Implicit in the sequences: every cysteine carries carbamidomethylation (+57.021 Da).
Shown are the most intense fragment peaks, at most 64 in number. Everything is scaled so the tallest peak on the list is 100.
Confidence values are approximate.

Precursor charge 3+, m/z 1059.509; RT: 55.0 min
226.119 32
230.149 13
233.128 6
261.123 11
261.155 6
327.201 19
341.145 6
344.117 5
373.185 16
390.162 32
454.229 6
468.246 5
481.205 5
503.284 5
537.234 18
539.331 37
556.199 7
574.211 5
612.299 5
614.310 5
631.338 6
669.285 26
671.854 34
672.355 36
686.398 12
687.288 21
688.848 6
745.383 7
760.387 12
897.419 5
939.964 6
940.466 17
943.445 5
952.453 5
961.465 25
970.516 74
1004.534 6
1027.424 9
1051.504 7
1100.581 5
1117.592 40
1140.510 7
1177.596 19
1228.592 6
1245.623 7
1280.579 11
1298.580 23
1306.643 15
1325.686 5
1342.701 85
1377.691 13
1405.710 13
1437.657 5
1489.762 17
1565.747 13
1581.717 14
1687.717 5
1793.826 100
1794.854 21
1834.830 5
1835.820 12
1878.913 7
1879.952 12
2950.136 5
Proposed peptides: {"GGGGDTELPNEISAPYEFPQFPIEQIENK": "high, 99%"}
Modified residues: none
Calculated mass: 3175.4986 Da
Explained intensity: 60%
Order not fixed by the main ion series: G1-D5, T6-E7, P9-E11, S13-A14, P15-E17, P22-I23, I26-E27, N28-K29
Annotated peaks:
226.119  internal-PQ
233.128  internal-PY-CO
261.123  internal-PY
261.155  y2
341.145  internal-PNE
344.117  b5
373.185  internal-FPQ
390.162  internal-PYE
454.229  internal-ELPN
468.246  internal-PIEQ
503.284  y4
537.234  internal-PYEF
556.199  b7-H2O
574.211  b7
612.299  internal-PNEISA
614.310  y5-NH3
631.338  y5
669.285  b8-H2O
671.854  y11²⁺
672.355  y11²⁺+i
687.288  b8
745.383  y12²⁺
760.387  y6
939.964  y15²⁺
970.516  y8
1027.424  b11
1100.581  y9-NH3
1117.592  y9
1140.510  b12
1245.623  y10
1280.579  b14-H2O
1298.580  b14
1325.686  y11-NH3
1342.701  y11
1489.762  y12
1687.717  b17
1834.830  b18
1878.913  y15

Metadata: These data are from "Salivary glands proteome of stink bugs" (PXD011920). Sample conditions: material: salivary glands (mature females); extract: soluble protein, trypsin digest. Proteins were proteolysed with trypsin. Acquisition instrument: Q Exactive Plus.